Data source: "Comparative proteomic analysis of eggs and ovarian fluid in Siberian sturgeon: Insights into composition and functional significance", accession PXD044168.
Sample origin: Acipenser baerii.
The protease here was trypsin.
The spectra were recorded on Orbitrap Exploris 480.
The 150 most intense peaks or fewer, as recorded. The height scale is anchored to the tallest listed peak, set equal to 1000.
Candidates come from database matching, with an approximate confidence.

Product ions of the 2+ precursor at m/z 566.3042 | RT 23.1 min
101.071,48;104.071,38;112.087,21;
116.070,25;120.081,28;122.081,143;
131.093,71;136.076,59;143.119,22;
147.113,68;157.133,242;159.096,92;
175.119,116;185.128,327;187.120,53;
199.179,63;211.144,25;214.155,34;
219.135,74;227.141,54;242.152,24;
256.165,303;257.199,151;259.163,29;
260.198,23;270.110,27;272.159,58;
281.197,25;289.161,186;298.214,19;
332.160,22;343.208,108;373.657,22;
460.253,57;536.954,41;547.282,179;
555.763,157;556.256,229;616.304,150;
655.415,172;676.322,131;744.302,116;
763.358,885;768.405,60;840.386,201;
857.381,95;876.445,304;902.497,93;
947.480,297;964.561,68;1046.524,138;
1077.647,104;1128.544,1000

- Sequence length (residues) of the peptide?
  11 residues long.

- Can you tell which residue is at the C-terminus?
  Arginine, symbol R.

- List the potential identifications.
  LAAISESGVER
Chance of being right: 0.99

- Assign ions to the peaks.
  immonium R-NH3: 112.087
a2: 157.133
y1: 175.119
b2: 185.128
b3: 256.165
internal AIS: 272.159
y4: 460.253
y5: 547.282
y6: 676.322
y7: 763.358
y8: 876.445
y9: 947.480

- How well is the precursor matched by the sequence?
  Calculation gives m/z 566.3039, hence an error of +0.6 ppm.

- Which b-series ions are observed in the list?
  b2 and b3.

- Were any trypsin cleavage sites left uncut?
  None present.